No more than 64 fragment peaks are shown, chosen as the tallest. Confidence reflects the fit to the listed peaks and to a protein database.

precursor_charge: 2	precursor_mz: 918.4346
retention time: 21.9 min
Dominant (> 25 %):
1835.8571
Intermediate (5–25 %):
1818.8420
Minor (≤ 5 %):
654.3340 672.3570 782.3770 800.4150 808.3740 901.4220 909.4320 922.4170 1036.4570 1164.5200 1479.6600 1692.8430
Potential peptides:
1) SGLVDSLQNNTQTDSTR | highly likely
Mods: none
Matched intensity: 90%
Backbone bonds with an ion: 5 of 16
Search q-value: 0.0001
Organism: Periconia digitata
Observed mass: 1834.855 Da
Interpreted peaks:
654.3340,b7-H2O
672.3570,b7
800.4150,b8
808.3740,y7
909.4320,p-H2O(2+)
922.4170,y8
1036.4570,y9
1164.5200,y10
1479.6600,y13
1835.8571,p

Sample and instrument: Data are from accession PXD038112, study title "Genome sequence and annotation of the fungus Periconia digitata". The sample comes from Periconia digitata. The digest was prepared with trypsin. Tandem mass spectra were obtained on timsTOF Pro.